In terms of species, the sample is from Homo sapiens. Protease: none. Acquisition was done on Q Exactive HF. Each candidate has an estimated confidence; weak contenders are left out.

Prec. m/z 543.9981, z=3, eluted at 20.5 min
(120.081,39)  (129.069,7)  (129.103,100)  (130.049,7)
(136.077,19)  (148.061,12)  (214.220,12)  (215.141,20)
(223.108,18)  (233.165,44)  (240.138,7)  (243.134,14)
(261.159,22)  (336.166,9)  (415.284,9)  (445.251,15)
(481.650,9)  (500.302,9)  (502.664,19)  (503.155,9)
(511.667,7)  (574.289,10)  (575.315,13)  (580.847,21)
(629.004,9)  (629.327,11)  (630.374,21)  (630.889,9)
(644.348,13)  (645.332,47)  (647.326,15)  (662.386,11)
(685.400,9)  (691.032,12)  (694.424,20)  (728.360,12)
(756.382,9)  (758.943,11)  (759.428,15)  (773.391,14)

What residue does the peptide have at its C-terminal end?
E, glutamate.

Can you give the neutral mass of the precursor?
A neutral mass of 1628.972 Da follows from (m/z − 1.00728) × 3.

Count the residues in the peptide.
14 amino acid residues.

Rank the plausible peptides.
LEKVTTEAKLKKLE (99%)

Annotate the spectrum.
y1 = 148.061, y7++ = 415.284, y10++ = 580.847, y11++ = 630.374, y12++ = 694.424, y13++ = 758.943, b2 = 243.134, b12++ = 685.400, y1-H2O = 130.049, y4-NH3 = 500.302, a2 = 215.141

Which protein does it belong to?
Myosin-9 (MYH9, P35579), residues 964 to 977.